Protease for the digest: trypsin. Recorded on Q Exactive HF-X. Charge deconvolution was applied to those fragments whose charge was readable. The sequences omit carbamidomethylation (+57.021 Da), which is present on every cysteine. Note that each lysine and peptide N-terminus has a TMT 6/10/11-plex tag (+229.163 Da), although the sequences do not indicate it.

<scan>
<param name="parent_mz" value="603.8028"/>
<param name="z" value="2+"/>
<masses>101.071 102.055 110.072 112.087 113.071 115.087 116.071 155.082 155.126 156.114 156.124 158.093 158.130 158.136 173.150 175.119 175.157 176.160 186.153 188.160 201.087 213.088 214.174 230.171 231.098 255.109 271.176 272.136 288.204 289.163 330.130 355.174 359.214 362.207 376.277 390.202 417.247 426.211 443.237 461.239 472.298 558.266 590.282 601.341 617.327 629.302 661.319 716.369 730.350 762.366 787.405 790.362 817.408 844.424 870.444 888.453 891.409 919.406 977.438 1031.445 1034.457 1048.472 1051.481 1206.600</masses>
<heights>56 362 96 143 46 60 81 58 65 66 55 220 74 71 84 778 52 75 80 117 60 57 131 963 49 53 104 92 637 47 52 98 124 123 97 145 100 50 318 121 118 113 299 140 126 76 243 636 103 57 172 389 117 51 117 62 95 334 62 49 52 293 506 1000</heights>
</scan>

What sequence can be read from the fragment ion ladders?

Precursor m/z 603.8028, charge 2+, neutral mass 1205.591 Da.

y ions in order from the C-terminus, measured from water plus a proton (19.018):
y1 175.119: +156.101 = R
y2 288.204: +113.085 = L/I
y3 417.247: +129.043 = E
y5 617.327: +200.080 = a gap consistent with A + E
y7 817.408: +200.081 = a gap consistent with A + E
From the end of the y ladder to the whole peptide (MH+): 389.19 = C(+57.02) with the terminal +229.16

Starting from a proton (1.007), the b series reads from the N-terminus:
b1 390.202: +389.195 = C(+57.02) with the terminal +229.16
b2 461.239: +71.037 = A
b3 590.282: +129.043 = E
b4 661.319: +71.037 = A
b5 790.362: +129.043 = E
b6 919.406: +129.044 = E
From the final b ion to the full peptide (MH+, water subtracted): 269.18 = a gap consistent with L/I + R

Peptide: CAEAEELR | calculated mass: 1205.591 Da. The masses do not tell L from I, so that choice is not read from the ladders.

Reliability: very high, 99%
Fragment matches: 175.119 is y1, 288.204 is y2, 417.247 is y3, 617.327 is y5, 817.408 is y7, 390.202 is b1, 461.239 is b2, 590.282 is b3, 661.319 is b4, 790.362 is b5, 919.406 is b6, 158.093 is y1-17, 271.176 is y2-17, 362.207 is a1, 762.366 is a5, 891.409 is a6, 1206.600 is parent, 330.130 is internal-EAE, 102.055 is imm(E), 112.087 is imm(R-17), 230.171 is intact tag